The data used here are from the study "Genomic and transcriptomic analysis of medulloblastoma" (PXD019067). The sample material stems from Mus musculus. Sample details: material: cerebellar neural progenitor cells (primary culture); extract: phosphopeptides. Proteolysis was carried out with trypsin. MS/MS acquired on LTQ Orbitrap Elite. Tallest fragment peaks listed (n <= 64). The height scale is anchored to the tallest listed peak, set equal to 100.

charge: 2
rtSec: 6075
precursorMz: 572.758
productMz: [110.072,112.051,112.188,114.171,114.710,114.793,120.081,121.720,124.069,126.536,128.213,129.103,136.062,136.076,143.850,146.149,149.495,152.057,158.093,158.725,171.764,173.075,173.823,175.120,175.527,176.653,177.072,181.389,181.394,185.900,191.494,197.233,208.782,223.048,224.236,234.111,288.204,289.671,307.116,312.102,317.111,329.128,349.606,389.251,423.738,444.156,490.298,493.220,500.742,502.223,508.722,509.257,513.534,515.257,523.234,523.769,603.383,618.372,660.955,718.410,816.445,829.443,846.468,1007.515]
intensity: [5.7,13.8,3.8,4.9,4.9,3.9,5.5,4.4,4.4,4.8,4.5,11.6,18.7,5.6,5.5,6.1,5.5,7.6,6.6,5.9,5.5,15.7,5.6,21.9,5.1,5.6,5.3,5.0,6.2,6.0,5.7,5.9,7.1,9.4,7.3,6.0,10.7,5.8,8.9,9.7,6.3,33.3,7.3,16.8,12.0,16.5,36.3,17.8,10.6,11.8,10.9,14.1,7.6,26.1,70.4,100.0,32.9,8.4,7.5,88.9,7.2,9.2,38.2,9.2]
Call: S[Phospho]MQDLTTIR
Match probability: 99%
Other candidates: none close
Modified residues: phosphorylation on S1; Molecular formula: C43H78N13O19PS; Share of listed intensity explained: 47%; Protein's organism: Mus musculus; Neutral mass: 1143.501 Da; Cleavage: one end was not made by the enzyme; Order taken from the database: S1-M2
Fragment assignments: 158.093 = y1-17 | 175.120 = y1 | 288.204 = y2 | 329.128 = b3-98 | 389.251 = y3 | 423.738 = y7(2+) | 444.156 = b4-98 | 490.298 = y4 | 523.769 = p-98(2+) | 603.383 = y5 | 718.410 = y6 | 829.443 = y7-17 | 846.468 = y7